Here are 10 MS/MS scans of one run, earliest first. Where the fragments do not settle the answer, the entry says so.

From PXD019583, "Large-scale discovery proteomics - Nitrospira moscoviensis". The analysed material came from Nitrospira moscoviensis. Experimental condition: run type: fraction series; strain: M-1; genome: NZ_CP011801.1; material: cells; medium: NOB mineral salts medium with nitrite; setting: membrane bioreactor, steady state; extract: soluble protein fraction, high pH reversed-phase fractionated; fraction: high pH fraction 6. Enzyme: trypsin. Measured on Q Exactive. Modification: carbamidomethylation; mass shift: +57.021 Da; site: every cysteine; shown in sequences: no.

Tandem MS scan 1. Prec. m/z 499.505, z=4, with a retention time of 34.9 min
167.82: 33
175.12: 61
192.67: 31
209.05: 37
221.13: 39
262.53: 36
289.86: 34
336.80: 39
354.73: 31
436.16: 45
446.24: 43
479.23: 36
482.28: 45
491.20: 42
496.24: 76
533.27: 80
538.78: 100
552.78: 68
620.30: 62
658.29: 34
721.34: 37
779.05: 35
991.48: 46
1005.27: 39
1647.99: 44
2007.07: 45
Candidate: TFHNHPVTGIVATSSAAER 90%
Theoretical neutral mass: 1993.9970 Da; Matched intensity: 42%; Protein: Putative Orotate phosphoribosyltransferase (Modular protein) (NITMOv2_0061, A0A0K2G6D8); Species: Nitrospira moscoviensis
What each peak is: y1 175.12, a2 221.13, y4 446.24, b9^2 496.24, y5 533.27, b10^2 552.78, y6 620.30, y7 721.34, b9 991.48

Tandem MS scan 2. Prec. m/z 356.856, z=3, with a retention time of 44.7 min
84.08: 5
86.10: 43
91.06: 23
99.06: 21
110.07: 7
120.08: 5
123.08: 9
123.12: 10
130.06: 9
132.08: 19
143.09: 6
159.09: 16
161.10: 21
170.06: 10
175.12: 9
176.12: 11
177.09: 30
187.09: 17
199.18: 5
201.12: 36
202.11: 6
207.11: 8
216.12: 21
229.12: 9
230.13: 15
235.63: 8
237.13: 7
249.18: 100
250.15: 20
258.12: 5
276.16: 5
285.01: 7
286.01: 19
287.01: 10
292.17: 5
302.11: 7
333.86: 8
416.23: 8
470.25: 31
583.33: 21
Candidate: AWDLLGHTR 99%
Theoretical neutral mass: 1067.5512 Da; Matched intensity: 27%; Protein: Glycoside hydrolase, family 57 (NITMOv2_3743, A0A0K2GH10); Species: Nitrospira moscoviensis
What each peak is: imm(L/I) 86.10, imm(H) 110.07, imm(W) 159.09, y1 175.12, y3^2 207.11, a2 230.13, y4^2 235.63, b2 258.12, y2 276.16, y5^2 292.17, y4 470.25, y5 583.33

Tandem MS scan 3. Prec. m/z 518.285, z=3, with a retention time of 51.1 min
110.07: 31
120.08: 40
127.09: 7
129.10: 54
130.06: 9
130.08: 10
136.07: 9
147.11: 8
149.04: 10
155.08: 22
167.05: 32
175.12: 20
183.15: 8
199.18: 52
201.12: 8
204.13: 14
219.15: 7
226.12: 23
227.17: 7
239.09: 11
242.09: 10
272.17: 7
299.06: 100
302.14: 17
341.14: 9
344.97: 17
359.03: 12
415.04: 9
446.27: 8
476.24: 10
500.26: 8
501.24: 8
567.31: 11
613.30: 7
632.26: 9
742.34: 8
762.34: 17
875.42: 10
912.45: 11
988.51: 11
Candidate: LIPGFIAVEHSGGAGK 90%
Theoretical neutral mass: 1551.8409 Da; Matched intensity: 37%; Protein: Putative TonB-dependent receptor (NITMOv2_0566, A0A0K2G8T2); Species: Nitrospira moscoviensis
What each peak is: imm(H) 110.07, imm(F) 120.08, y1-H2O 129.10, y1-NH3 130.08, y1 147.11, a2 199.18, y2 204.13, b2 227.17, y6 476.24, y7 613.30, y8 742.34, y10 912.45

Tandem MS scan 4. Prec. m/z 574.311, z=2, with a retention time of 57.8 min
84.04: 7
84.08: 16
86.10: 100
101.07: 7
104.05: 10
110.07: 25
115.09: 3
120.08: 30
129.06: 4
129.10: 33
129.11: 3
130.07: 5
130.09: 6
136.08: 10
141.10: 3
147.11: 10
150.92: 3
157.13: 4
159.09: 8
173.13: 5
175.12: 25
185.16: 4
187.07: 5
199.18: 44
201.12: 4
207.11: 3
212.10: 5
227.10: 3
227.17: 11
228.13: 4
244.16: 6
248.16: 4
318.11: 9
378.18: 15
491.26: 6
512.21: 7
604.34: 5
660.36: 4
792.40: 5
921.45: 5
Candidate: LIEGMLICAK 99%
Theoretical neutral mass: 1146.6141 Da; Matched intensity: 63%; Protein: Formate dehydrogenase, beta subunit (fdsB, A0A0K2GGX0); Species: Nitrospira moscoviensis
What each peak is: imm(E-H2O) 84.04, imm(K-NH3) 84.08, imm(L/I) 86.10, imm(M) 104.05, y1-H2O 129.10, y1-NH3 130.09, y1 147.11, internal EG 187.07, a2 199.18, y2-NH3 201.12, b2 227.17, internal EGM 318.11, y3 378.18, y4 491.26, y5 604.34, y7 792.40, y8 921.45

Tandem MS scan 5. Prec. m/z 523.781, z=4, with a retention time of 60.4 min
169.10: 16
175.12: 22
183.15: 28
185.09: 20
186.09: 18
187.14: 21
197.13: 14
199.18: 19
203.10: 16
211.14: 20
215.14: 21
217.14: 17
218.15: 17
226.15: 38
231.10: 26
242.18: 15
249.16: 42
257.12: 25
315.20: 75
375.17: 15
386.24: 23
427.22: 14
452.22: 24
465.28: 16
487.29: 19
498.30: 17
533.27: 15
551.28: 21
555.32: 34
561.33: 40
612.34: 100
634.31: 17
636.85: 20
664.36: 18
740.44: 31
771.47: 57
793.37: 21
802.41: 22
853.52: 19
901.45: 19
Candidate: LTTELDFYNAALKPDRPK 90%
Theoretical neutral mass: 2091.1001 Da; Matched intensity: 34%; Protein: Uncharacterized protein (NITMOv2_1981, A0A0K2GBS0); Species: Nitrospira moscoviensis
What each peak is: a2 187.14, b2-H2O 197.13, b2 215.14, y2-H2O 226.15, internal NAA 257.12, b4-H2O 427.22, y9^2 498.30, y10^2 555.32, y5 612.34, y11^2 636.85, y6 740.44, y7 853.52

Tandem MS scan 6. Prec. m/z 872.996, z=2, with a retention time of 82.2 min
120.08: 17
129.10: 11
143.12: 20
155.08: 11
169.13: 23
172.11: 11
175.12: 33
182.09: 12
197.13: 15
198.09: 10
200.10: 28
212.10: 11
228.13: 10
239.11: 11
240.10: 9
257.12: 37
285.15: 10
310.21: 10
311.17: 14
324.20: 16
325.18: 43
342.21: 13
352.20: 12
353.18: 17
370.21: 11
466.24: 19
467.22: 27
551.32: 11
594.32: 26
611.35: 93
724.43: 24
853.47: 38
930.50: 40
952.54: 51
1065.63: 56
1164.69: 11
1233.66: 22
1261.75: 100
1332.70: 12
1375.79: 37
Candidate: QAGINPVLVEIPPLER 99%
Theoretical neutral mass: 1743.9883 Da; Matched intensity: 83%; Protein: Trigger factor (tig, A0A0K2G6S9); Species: Nitrospira moscoviensis
What each peak is: internal PV-CO 169.13, a2 172.11, y1 175.12, b2-H2O 182.09, internal PV 197.13, b2 200.10, internal NP 212.10, internal IN 228.13, b3-H2O 239.11, b3-NH3 240.10, b3 257.12, internal GIN 285.15, internal PVL 310.21, internal NPV 311.17, internal INP 325.18, a4 342.21, b4-H2O 352.20, b4-NH3 353.18, b4 370.21, b5-H2O 466.24, b5-NH3 467.22, y5-NH3 594.32, y5 611.35, y6 724.43, y7 853.47, y8 952.54, y9 1065.63, y10 1164.69, y11 1261.75, y12 1375.79

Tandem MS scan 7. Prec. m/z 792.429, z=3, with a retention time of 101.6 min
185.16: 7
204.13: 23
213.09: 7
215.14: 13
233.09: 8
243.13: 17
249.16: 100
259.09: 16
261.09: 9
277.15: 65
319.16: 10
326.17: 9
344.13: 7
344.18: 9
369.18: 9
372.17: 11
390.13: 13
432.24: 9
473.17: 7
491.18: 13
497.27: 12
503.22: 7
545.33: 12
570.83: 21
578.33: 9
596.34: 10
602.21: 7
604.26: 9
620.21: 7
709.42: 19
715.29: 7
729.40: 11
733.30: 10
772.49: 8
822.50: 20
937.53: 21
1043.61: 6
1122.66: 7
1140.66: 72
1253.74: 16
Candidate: IYIETMEEILPGVDKVILDGK 90%
Theoretical neutral mass: 2374.2706 Da; Matched intensity: 75%; Protein: Protein HflK (hflK, A0A0K2GI56); Species: Nitrospira moscoviensis
What each peak is: y2 204.13, internal IE-CO 215.14, internal TM 233.09, internal IE 243.13, a2 249.16, internal EE 259.09, internal ME 261.09, b2 277.15, y3 319.16, internal IET-H2O 326.17, internal IET 344.18, internal PGVD 369.18, internal EEI 372.17, internal MEE 390.13, y4 432.24, internal ETME 491.18, internal PGVDK 497.27, y5 545.33, y11^2 570.83, internal PGVDKV 596.34, y7 772.49, y10 1043.61, y11 1140.66, y12 1253.74

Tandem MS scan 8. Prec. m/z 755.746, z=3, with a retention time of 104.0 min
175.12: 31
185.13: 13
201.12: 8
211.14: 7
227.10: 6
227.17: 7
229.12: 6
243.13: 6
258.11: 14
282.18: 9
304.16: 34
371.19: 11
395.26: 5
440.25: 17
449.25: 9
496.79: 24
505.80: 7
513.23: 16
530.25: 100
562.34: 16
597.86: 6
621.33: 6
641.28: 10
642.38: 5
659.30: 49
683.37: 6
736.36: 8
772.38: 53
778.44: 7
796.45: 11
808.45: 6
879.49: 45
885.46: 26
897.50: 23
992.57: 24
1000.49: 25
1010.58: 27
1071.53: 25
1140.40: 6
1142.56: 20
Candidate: APLLSGGSLTILAADLLEPEER 98%
Theoretical neutral mass: 2264.2264 Da; Matched intensity: 85%; Protein: Uncharacterized protein (NITMOv2_3138, A0A0K2GG02); Species: Nitrospira moscoviensis
What each peak is: y1 175.12, internal LA 185.13, internal LS 201.12, internal PL 211.14, internal EP 227.10, internal LL 227.17, internal DL 229.12, internal LE 243.13, internal AAD 258.11, b3 282.18, y2 304.16, internal LAAD 371.19, b4 395.26, y4-NH3 513.23, y4 530.25, y5-H2O 641.28, y5 659.30, b8 683.37, y6 772.38, b9-H2O 778.44, b9 796.45, b10-H2O 879.49, y7 885.46, b10 897.50, b11-H2O 992.57, y8 1000.49, b11 1010.58, y9 1071.53, y10 1142.56

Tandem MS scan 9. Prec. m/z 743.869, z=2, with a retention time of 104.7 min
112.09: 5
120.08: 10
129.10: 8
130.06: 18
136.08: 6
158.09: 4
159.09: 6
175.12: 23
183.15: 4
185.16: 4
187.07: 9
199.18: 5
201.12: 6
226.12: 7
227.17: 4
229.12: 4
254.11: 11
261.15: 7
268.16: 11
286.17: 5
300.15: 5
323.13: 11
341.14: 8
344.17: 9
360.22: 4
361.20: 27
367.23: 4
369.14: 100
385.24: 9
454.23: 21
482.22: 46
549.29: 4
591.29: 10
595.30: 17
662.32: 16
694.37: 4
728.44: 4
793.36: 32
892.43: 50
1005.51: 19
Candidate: [Gln->pyro-Glu]-QAADLIVMATEWR 99%
Theoretical neutral mass: 1485.7286 Da; Matched intensity: 80%; Protein: Putative Universal stress protein (NITMOv2_2991, A0A0K2GEL7); Species: Nitrospira moscoviensis
What each peak is: imm(R-NH3) 112.09, y1-NH3 158.09, imm(W) 159.09, y1 175.12, internal AD 187.07, internal LI-CO 199.18, internal DL-CO 201.12, a3 226.12, internal LI 227.17, internal DL 229.12, b3 254.11, internal ADL 300.15, a4 341.14, y2-NH3 344.17, y2 361.20, b4 369.14, a5 454.23, b5 482.22, y4 591.29, b6 595.30, y5 662.32, b7 694.37, y6 793.36, y7 892.43, y8 1005.51

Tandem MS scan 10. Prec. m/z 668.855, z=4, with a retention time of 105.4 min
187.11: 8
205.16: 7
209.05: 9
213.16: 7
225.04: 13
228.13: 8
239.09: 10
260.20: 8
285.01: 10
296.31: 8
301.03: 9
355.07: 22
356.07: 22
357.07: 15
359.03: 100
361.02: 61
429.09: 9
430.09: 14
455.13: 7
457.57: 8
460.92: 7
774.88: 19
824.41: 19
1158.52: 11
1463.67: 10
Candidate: LVGIITVDDVVDVIREEATEDMLK 60%
What each peak is: b2 213.16, y2 260.20, y13^2 774.88, y14^2 824.41